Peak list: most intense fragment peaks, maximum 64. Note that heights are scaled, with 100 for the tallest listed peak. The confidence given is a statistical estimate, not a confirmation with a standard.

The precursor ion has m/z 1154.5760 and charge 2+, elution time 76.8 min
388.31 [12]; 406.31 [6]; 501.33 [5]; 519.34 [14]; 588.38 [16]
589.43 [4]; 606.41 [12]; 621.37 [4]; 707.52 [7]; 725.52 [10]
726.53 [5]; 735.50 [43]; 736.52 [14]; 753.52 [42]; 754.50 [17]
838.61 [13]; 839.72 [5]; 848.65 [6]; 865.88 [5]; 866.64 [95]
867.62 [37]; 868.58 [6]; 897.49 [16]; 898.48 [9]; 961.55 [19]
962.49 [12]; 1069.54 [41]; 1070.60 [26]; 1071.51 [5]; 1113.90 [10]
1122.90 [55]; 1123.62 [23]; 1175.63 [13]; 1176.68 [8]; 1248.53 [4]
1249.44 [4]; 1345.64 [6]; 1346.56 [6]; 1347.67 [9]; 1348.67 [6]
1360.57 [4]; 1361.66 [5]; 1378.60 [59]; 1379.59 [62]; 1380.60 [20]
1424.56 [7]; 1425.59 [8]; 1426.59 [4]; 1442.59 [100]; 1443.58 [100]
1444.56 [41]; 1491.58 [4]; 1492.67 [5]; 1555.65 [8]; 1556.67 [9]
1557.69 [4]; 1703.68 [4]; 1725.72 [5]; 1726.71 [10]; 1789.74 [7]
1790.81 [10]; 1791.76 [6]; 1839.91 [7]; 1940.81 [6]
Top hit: (+304.21)-TISFIPPDGDFELM(+15.99)SYR, probability 0.99
Elemental formula: C98[13C]7H158N23[15N]O32S; Calculated monoisotopic mass: 2307.1400 Da; Mass error: -1.1 ppm; Intensity explained: 57%; Bond coverage: 9 of 16; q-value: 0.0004; Measured neutral mass: 2307.137 Da; Order not fixed by the main ion series: G9-D10, F11-R17
Annotation:
406.31,b1
501.33,b2-H2O
519.34,b2
588.38,b3-H2O
589.43,b3-H2O 13C
606.41,b3
725.52,a4
735.50,b4-H2O
736.52,b4-H2O 13C
753.52,b4
754.50,b4 13C
838.61,a5
848.65,b5-H2O
866.64,b5
867.62,b5 13C
961.55,y7
962.49,y7 13C
1175.63,b8
1176.68,b8 13C
1248.53,y10
1345.64,y11
1347.67,b10
1348.67,b10 13C
1424.56,y12-H2O
1425.59,y12-NH3
1426.59,y12-NH3 13C
1442.59,y12
1443.58,y12 13C
1555.65,y13
1556.67,y13 13C
1789.74,y15

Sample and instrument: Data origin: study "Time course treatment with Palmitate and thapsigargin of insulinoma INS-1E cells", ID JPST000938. Biological source: Rattus rattus. Recorded for this sample: material: INS-1E insulinoma cells; strain: INS-1E. enzyme=trypsin. Fragmentation was carried out by CID, with LTQ Orbitrap Velos as the instrument. Fragment masses are of low resolution, good to about 0.5 m/z.